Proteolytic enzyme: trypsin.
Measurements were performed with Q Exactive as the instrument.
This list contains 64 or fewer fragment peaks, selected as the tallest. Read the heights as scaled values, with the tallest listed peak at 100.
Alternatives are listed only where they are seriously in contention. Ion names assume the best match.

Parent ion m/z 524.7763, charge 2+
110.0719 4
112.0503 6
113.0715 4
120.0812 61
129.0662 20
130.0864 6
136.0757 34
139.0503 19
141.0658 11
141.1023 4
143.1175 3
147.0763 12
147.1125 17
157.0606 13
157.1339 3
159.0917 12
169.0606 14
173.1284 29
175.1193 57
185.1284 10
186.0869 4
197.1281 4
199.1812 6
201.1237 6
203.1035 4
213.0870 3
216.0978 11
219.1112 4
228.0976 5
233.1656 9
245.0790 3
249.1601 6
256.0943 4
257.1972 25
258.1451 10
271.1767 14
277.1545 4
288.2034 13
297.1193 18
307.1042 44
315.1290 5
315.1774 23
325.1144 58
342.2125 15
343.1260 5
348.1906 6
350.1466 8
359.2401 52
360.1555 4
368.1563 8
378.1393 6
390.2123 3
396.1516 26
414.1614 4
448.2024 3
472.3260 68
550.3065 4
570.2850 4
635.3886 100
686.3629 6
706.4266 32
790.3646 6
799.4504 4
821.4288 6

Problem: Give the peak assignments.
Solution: 136.0757 = imm Y | 141.0658 = a2 | 157.1339 = int LA-CO | 169.0606 = b2 | 175.1193 = y1 | 185.1284 = int LA | 228.0976 = a3 | 249.1601 = int YL-CO | 256.0943 = b3 | 271.1767 = y2-NH3 | 277.1545 = int YL | 288.2034 = y2 | 315.1290 = a4 | 325.1144 = b4-H2O | 342.2125 = y3-NH3 | 343.1260 = b4 | 348.1906 = int AYL | 359.2401 = y3 | 396.1516 = b5-H2O | 414.1614 = b5 | 472.3260 = y4 | 635.3886 = y5 | 706.4266 = y6

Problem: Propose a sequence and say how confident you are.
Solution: (pyro)-QGSSAYLALR - near certain, 99%

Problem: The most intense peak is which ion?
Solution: What appears at m/z 635.3886 is y5, namely the last 5 residues (YLALR), charge 1+.

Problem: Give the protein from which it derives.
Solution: Zn-dependent protease (TPE_1903, S5ZP27, Treponema pedis), residues 250 to 259.

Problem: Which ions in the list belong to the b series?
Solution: b2, b3, b4 and b5.

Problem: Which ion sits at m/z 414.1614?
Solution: m/z: 414.1614 | Ion: b5 | Description: the first 5 residues (QGSSA), charge 1+